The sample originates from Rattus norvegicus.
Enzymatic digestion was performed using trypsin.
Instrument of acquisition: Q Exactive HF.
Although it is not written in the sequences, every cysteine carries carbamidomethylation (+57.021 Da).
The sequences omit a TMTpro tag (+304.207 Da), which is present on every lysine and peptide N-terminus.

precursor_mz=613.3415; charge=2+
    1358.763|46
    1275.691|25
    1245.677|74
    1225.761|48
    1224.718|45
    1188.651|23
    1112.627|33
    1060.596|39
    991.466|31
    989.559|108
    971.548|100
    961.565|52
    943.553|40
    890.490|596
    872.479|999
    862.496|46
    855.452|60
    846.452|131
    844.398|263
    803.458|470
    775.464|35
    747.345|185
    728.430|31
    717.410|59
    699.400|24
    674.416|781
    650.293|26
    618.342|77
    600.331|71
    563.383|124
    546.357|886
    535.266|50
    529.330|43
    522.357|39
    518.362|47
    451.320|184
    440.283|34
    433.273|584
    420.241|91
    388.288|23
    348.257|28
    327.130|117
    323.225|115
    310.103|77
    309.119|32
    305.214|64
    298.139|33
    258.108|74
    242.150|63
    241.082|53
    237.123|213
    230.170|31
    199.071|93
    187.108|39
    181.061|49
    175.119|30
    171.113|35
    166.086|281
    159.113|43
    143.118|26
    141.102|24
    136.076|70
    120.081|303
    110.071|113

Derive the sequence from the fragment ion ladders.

Neutral mass 1224.668 Da (precursor m/z 613.3415, 2+).

b ions, from the N-terminus, starting at a proton (1.007):
b1 433.273: +432.266 = Q with the terminal +304.21
b2 546.357: +113.084 = L/I
b3 674.416: +128.059 = Q
b4 803.458: +129.042 = E
b5 890.490: +87.032 = S
b6 989.559: +99.069 = V
b7 1060.596: +71.037 = A
End of the b ladder to MH+ - H2O: 147.07 = F

With a calculated mass of 1224.667 Da, QIQESVAF is the matched peptide. Caveat: nothing in these steps tells L from I.

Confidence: 99%
Peak assignments:
120.081,immonium F
143.118,int. VA-CO
159.113,int. SV-CO
166.086,y1
171.113,int. VA
187.108,int. SV
237.123,y2
242.150,int. IQ
258.108,int. QE
305.214,whole tag
433.273,b1
518.362,a2
529.330,b2-NH3
546.357,b2
674.416,b3
775.464,a4
803.458,b4
862.496,a5
872.479,b5-H2O
890.490,b5
961.565,a6
971.548,b6-H2O
989.559,b6
1060.596,b7